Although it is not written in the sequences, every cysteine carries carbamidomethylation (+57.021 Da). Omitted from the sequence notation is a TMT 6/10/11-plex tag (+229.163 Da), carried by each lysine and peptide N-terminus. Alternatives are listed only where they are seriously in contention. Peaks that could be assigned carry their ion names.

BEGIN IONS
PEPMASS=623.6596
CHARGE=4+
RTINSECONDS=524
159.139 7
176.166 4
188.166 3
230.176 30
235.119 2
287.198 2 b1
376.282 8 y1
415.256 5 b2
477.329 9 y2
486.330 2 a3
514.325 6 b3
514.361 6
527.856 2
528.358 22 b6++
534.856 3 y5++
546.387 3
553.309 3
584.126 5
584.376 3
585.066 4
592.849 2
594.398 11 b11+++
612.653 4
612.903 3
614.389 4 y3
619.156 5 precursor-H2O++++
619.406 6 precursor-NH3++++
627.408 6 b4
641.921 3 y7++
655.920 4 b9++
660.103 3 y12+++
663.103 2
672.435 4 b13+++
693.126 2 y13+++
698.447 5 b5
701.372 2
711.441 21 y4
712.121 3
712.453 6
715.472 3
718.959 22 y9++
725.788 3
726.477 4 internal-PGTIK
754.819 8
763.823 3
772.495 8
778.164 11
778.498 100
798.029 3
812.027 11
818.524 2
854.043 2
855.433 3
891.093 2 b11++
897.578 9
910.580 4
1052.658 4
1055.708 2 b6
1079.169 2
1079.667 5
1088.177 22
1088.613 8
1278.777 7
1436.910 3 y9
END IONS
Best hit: GQVLAKPGTIKPHTK (very strong)
Molecular formula: C103[13C]16H203N25[15N]4O27
Monoisotopic mass: 2490.5821 Da
Mass error: +10.9 ppm
Source protein: Elongation factor Tu (tufA, P0A6N3)
Position in protein: 290-304
Protein's organism: Escherichia coli
Order not fixed by the main ion series: P7-G8

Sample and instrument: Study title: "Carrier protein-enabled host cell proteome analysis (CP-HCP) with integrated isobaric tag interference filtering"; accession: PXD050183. The sample under study is from Escherichia coli. The study tests how a high-abundance recombinant protein (BSA) interferes with quantification of E. coli host cell proteins in TMT-multiplexed carrier-proteome experiments. It compares MS2 and MS3 (SPS with real-time search) acquisition methods and introduces an interference detection channel to flag co-isolation and co-fragmentation. Experimental condition: strain: DH5-alpha; material: cell lysate digest; medium: LB broth. The digest was prepared with trypsin. The measurements used Orbitrap Fusion as the mass spectrometer and HCD for fragmentation.